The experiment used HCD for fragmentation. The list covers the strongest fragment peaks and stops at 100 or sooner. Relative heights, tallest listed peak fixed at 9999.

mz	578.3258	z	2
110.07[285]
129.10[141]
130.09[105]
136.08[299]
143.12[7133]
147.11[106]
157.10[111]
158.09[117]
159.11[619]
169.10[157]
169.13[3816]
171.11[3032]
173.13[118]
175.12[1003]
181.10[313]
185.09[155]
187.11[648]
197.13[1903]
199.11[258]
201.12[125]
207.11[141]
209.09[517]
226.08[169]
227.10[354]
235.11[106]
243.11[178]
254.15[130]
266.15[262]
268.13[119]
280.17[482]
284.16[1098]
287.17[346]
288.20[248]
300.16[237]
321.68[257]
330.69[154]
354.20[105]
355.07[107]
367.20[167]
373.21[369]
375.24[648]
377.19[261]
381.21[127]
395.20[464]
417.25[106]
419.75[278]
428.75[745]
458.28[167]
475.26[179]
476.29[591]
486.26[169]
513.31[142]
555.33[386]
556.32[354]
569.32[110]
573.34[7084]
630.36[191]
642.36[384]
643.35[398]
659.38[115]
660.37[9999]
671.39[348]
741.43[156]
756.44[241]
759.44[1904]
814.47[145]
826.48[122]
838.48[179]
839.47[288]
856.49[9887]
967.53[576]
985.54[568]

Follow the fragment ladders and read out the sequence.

Converting the precursor at m/z 578.3258 (2+) to neutral mass gives 1154.637 Da.

y ions, from the C-terminus, starting at water plus a proton (19.018):
y1 175.12: +156.10 = R
y2 288.20: +113.08 = L/I
y3 375.24: +87.04 = S
y4 476.29: +101.05 = T
y5 573.34: +97.05 = P
y6 660.37: +87.03 = S
y7 759.44: +99.07 = V
y8 856.49: +97.05 = P
y9 985.54: +129.05 = E
Taking the last y ion from MH+ leaves 170.10 = a gap, perhaps A + V, or G + L/I

In the b series, reading runs from the N-terminus and begins at a proton (1.007):
b2 171.11: +170.10 = a gap, perhaps A + V, or G + L/I
b3 300.16: +129.05 = E

So far the sequence reads [gap 170.10]EPVSPTSLR, with masses in place of the unread parts. Leu and Ile weigh the same, so both are written L.

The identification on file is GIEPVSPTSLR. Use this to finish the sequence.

The gap of 170.10 is GI, calculated 170.106.
The whole peptide comes to 1154.630 Da, against 1154.637 measured.

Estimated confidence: confident, 99%
Labelled peaks:
- a2, 143.12
- int SP-CO, 157.10
- y1-NH3, 158.09
- int VS-CO, 159.11
- int VS-H2O, 169.10
- int PV-CO, 169.13
- b2, 171.11
- int SL-CO, 173.13
- y1, 175.12
- int PT-H2O, 181.10
- int SP, 185.09
- int VS, 187.11
- int PV, 197.13
- int PT, 199.11
- int SL, 201.12
- int EP-H2O, 209.09
- int EP, 227.10
- int PVS-H2O, 266.15
- int PVS, 284.16
- y5^2, 287.17
- y2, 288.20
- b3, 300.16
- y6-H2O^2, 321.68
- y6^2, 330.69
- y3, 375.24
- int PVSP, 381.21
- y8-H2O^2, 419.75
- y8^2, 428.75
- y4-H2O, 458.28
- y4, 476.29
- y5-H2O, 555.33
- y5-NH3, 556.32
- precursor-H2O^2, 569.32
- y5, 573.34
- y6-H2O, 642.36
- y6-NH3, 643.35
- y6, 660.37
- y7-H2O, 741.43
- y7, 759.44
- y8-H2O, 838.48
- y8-NH3, 839.47
- y8, 856.49
- y9-H2O, 967.53
- y9, 985.54